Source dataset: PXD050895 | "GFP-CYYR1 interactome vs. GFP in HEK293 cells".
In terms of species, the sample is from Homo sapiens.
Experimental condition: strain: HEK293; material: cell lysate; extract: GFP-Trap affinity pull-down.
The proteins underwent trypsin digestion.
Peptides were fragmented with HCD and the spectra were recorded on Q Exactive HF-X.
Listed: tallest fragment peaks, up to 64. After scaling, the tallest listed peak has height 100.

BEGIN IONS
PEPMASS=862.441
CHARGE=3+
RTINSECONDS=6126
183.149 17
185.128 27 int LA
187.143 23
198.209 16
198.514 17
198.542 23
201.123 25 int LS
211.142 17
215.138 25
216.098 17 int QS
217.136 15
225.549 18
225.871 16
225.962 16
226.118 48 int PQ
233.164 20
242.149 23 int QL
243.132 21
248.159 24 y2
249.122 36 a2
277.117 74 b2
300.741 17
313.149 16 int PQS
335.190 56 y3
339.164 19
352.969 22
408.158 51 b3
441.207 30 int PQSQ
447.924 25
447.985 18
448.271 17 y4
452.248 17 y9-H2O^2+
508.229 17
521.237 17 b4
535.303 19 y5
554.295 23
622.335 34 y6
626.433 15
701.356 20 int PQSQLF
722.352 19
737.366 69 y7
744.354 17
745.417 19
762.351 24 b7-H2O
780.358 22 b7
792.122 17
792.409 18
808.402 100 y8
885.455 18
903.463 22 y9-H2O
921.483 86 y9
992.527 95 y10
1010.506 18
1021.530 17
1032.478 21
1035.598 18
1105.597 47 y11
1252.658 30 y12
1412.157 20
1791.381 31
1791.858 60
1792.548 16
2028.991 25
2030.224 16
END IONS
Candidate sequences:
1. FEMLSTAPQSQLFLALADSSISTK | almost certain
Mods: none
Elemental formula: C115H185N27O38S
Calculated monoisotopic mass: 2584.3095 Da
Bond coverage: 15 of 23
Measured neutral mass: 2584.301 Da
Order taken from the database: F1-E2, S5-A7, P8-L12, T23-K24